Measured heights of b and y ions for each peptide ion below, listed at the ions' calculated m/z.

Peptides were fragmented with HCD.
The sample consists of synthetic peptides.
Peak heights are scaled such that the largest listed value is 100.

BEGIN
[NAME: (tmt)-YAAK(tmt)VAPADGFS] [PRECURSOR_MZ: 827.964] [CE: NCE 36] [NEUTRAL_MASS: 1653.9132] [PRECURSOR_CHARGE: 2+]
253.118 | 2% "y2"
393.234 | 13% "b1"
464.271 | 10% "b2"
531.839 | 83% "b6++"
535.308 | 7% "b3"
580.366 | 5% "b7++"
593.257 | 13% "y6"
615.884 | 15% "b8++"
664.294 | 4% "y7"
673.398 | 100% "b9++"
701.908 | 33% "b10++"
775.443 | 14% "b11++"
892.566 | 12% "b4"
991.634 | 10% "b5"
1062.671 | 12% "b6"
1120.620 | 2% "y9"
1191.657 | 3% "y10"
1262.694 | 3% "y11"
END

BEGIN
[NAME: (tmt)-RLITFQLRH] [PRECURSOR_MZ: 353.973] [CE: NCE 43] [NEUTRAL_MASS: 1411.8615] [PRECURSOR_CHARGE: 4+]
156.077 | 100% "y1"
193.639 | 99% "b1++"
250.181 | 30% "b2++"
306.723 | 14% "b3++"
312.178 | 19% "y2"
357.247 | 6% "b4++"
386.271 | 22% "b1"
425.262 | 15% "y3"
499.355 | 13% "b2"
551.353 | 3% "b7++"
553.320 | 7% "y4"
612.439 | 6% "b3"
713.487 | 4% "b4"
END

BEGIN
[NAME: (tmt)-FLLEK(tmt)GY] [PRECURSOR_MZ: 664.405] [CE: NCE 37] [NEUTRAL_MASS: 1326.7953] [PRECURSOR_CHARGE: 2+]
377.239 | 100% "b1"
490.323 | 86% "b2"
545.357 | 36% "b5++"
573.868 | 20% "b6++"
596.361 | 61% "y3"
603.407 | 51% "b3"
725.403 | 48% "y4"
732.449 | 66% "b4"
838.487 | 53% "y5"
951.571 | 61% "y6"
END

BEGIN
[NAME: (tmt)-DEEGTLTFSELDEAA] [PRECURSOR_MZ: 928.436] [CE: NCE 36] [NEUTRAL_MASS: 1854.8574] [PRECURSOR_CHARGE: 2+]
161.092 | 9% "y2"
345.197 | 12% "b1"
474.240 | 20% "b2"
603.282 | 22% "b3"
660.304 | 18% "b4"
761.352 | 100% "b5"
874.436 | 94% "b6"
975.483 | 78% "b7"
1122.552 | 22% "b8"
1209.584 | 19% "b9"
1338.626 | 19% "b10"
END

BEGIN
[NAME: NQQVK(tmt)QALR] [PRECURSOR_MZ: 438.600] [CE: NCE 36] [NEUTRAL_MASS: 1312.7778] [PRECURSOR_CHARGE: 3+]
175.119 | 89% "y1"
243.109 | 20% "b2"
288.203 | 13% "y2"
359.240 | 24% "y3"
371.167 | 6% "b3"
422.782 | 100% "y5++"
472.316 | 84% "y6++"
487.299 | 31% "y4"
536.345 | 83% "y7++"
600.375 | 9% "y8++"
1026.589 | 2% "b7"
END

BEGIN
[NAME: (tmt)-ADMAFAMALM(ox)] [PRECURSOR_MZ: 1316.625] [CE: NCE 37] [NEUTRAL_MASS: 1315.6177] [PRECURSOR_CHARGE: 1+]
166.053 | 4% "y1"
279.137 | 3% "y2"
301.207 | 11% "b1"
416.234 | 75% "b2"
547.275 | 55% "b3"
618.312 | 88% "b4"
765.380 | 93% "b5"
836.417 | 100% "b6"
967.458 | 45% "b7"
1038.495 | 28% "b8"
1151.579 | 3% "b9"
END

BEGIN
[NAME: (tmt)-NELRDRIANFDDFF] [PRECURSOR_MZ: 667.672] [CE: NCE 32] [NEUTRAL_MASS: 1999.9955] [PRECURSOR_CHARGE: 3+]
166.086 | 71% "y1"
313.155 | 29% "y2"
344.213 | 7% "b1"
371.724 | 7% "b4++"
429.238 | 43% "b5++"
473.256 | 100% "b2"
507.288 | 14% "b6++"
764.881 | 50% "y12++"
787.418 | 14% "b11++"
844.931 | 71% "b12++"
918.466 | 14% "b13++"
END

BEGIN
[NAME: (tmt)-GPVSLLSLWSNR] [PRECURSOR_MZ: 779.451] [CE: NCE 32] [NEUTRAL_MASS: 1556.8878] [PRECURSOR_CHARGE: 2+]
175.119 | 56% "y1"
287.192 | 100% "b1"
289.162 | 8% "y2"
376.194 | 19% "y3"
384.244 | 4% "b2"
483.313 | 44% "b3"
562.273 | 25% "y4"
570.345 | 39% "b4"
636.359 | 9% "y11++"
675.357 | 16% "y5"
683.429 | 45% "b5"
762.389 | 43% "y6"
796.513 | 57% "b6"
875.473 | 38% "y7"
883.545 | 54% "b7"
988.557 | 26% "y8"
996.629 | 67% "b8"
1075.589 | 50% "y9"
1174.658 | 6% "y10"
1182.708 | 32% "b9"
1269.740 | 16% "b10"
1271.711 | 79% "y11"
1383.783 | 28% "b11"
END

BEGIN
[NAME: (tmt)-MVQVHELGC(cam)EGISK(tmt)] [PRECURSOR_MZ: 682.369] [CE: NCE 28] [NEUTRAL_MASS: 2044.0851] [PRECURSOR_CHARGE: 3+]
361.211 | 2% "b1"
376.276 | 12% "y1"
412.736 | 48% "b5++"
460.279 | 3% "b2"
461.747 | 1% "y6++"
463.308 | 43% "y2"
477.257 | 100% "b6++"
533.799 | 38% "b7++"
546.800 | 2% "y8++"
562.310 | 29% "b8++"
576.392 | 10% "y3"
588.338 | 13% "b3"
611.321 | 2% "y9++"
633.413 | 40% "y4"
642.326 | 19% "b9++"
679.850 | 8% "y10++"
687.406 | 30% "b4"
706.847 | 28% "b10++"
729.385 | 1% "y11++"
735.358 | 27% "b11++"
762.456 | 17% "y5"
791.900 | 11% "b12++"
824.465 | 7% "b5"
835.416 | 2% "b13++"
922.487 | 9% "y6"
953.508 | 4% "b6"
979.508 | 26% "y7"
1066.592 | 1% "b7"
1092.592 | 12% "y8"
1123.613 | 1% "b8"
1221.635 | 5% "y9"
END

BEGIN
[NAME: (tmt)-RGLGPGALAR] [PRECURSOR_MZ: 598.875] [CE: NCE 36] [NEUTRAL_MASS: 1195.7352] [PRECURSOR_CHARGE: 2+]
175.119 | 100% "y1"
246.156 | 6% "y2"
384.240 | 5% "b6++"
386.271 | 27% "b1"
419.758 | 29% "b7++"
476.301 | 31% "b8++"
511.819 | 21% "b9++"
584.352 | 9% "y6"
613.398 | 6% "b4"
641.373 | 13% "y7"
754.457 | 7% "y8"
767.473 | 5% "b6"
811.478 | 77% "y9"
838.510 | 25% "b7"
951.594 | 21% "b8"
1022.631 | 59% "b9"
END

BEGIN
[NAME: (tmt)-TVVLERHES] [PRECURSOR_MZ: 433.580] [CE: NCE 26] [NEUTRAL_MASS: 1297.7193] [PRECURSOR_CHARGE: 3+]
106.050 | 8% "y1"
235.092 | 5% "y2"
264.630 | 6% "y4++"
331.218 | 7% "b1"
385.693 | 10% "y6++"
430.286 | 86% "b2"
435.227 | 3% "y7++"
464.295 | 35% "b6++"
528.253 | 12% "y4"
529.355 | 61% "b3"
532.824 | 100% "b7++"
597.346 | 11% "b8++"
642.439 | 9% "b4"
657.295 | 50% "y5"
770.379 | 60% "y6"
869.448 | 5% "y7"
927.582 | 6% "b6"
END

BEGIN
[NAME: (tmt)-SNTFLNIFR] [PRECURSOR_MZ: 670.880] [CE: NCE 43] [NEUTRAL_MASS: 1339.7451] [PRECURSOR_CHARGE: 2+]
175.119 | 100% "y1"
317.202 | 23% "b1"
322.187 | 20% "y2"
431.245 | 24% "b2"
435.271 | 11% "y3"
532.293 | 84% "b3"
549.314 | 11% "y4"
662.398 | 12% "y5"
679.361 | 81% "b4"
792.445 | 44% "b5"
809.467 | 12% "y6"
906.488 | 60% "b6"
910.515 | 7% "y7"
1019.572 | 5% "b7"
1024.557 | 8% "y8"
1166.641 | 9% "b8"
END

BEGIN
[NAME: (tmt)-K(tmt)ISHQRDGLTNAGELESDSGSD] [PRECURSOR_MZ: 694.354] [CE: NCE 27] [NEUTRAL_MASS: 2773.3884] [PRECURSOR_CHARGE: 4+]
134.045 | 9% "y1"
221.077 | 28% "y2"
278.098 | 10% "y3"
365.130 | 9% "y4"
462.805 | 2% "b4++"
480.157 | 2% "y5"
526.834 | 2% "b5++"
532.319 | 3% "b10+++"
567.189 | 5% "y6"
570.333 | 9% "b11+++"
594.013 | 13% "b12+++"
613.020 | 16% "b13+++"
656.034 | 100% "b14+++"
662.398 | 7% "b7++"
693.729 | 77% "b15+++"
736.743 | 90% "b16+++"
747.451 | 2% "b9++"
765.753 | 20% "b17+++"
804.096 | 70% "b18+++"
833.106 | 19% "b19+++"
852.114 | 26% "b20+++"
854.997 | 3% "b11++"
890.515 | 5% "b12++"
983.547 | 15% "b14++"
1040.089 | 4% "b15++"
END